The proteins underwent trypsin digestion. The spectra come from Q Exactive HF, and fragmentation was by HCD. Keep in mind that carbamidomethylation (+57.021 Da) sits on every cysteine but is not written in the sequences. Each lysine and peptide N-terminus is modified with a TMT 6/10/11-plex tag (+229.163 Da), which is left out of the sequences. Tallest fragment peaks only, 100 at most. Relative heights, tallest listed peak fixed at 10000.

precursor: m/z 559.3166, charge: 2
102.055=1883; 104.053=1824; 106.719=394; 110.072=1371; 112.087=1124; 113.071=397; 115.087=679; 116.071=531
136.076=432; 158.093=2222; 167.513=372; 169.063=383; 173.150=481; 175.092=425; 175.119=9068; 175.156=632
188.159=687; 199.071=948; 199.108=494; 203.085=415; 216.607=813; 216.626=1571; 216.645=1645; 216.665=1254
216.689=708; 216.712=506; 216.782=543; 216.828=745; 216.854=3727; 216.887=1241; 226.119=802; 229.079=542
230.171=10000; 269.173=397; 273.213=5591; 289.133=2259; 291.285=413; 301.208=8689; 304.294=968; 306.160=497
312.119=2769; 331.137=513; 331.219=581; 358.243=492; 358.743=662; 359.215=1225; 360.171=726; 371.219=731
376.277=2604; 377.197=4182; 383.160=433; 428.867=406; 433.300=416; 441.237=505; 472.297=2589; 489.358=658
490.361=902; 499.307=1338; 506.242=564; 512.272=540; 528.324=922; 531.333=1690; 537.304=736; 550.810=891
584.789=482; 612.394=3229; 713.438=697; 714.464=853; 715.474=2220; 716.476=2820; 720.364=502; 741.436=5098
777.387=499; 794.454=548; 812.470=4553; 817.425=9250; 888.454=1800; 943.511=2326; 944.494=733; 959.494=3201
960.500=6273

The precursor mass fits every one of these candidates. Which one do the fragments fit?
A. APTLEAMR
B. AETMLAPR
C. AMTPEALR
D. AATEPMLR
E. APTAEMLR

Which one? A, APTLEAMR.

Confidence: very strong, 99%
Fragment matches:
102.055,imm(E)
104.053,imm(M)
112.087,imm(R-NH3)
158.093,y1-NH3
175.092,internal AM-CO
175.119,y1
199.108,internal PT
203.085,internal AM
230.171,whole tag
273.213,a1
289.133,y2-NH3
301.208,b1
306.160,y2
360.171,y3-NH3
377.197,y3
441.237,internal PTLE
499.307,b3
506.242,y4
512.272,internal PTLEA
612.394,b4
713.438,a5
720.364,y6
741.436,b5
794.454,b6-H2O
812.470,b6
817.425,y7
943.511,b7